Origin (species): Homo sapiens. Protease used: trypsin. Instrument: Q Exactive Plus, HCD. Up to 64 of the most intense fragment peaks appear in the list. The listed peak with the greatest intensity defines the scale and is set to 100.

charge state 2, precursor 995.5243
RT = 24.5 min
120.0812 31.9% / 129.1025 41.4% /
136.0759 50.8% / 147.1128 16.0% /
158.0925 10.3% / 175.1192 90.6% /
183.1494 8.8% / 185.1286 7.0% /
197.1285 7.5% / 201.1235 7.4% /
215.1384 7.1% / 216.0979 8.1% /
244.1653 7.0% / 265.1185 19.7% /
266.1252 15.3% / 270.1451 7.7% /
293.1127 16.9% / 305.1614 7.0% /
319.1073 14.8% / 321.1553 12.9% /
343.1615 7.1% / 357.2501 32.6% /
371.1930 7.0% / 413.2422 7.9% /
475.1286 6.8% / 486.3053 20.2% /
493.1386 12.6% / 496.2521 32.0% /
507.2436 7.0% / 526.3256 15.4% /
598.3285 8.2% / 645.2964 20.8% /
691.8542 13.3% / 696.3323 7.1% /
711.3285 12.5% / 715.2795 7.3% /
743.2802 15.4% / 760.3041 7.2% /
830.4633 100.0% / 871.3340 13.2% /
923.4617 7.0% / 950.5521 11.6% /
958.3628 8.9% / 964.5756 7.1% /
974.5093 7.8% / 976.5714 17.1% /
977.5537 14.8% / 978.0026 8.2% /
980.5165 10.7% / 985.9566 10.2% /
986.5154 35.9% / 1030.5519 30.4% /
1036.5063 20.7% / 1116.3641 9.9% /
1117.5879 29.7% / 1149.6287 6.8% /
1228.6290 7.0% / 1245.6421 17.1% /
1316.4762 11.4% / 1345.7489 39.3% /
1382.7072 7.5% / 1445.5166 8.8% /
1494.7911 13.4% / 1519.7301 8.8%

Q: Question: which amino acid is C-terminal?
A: Arginine (R)

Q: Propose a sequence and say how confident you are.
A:
  ASGDSARPVLLQVAESAYR: 99%

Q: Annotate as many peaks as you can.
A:
| m/z | ion |
|---|---|
| 830.4633 | y15^2 |
| 175.1192 | y1 |
| 136.0759 | Y immonium |
| 1345.7489 | y12 |
| 986.5154 | parent-H2O^2 |
| 496.2521 | y4 |
| 645.2964 | b7 |
| 1494.7911 | b15 |
| 321.1553 | y2-NH3 |
| 158.0925 | y1-NH3 |
| 598.3285 | b12^2 |
| 216.0979 | b3 |
| 197.1285 | int(PV) |
| 696.3323 | y6 |
| 923.4617 | y8 |
| 1149.6287 | y10 |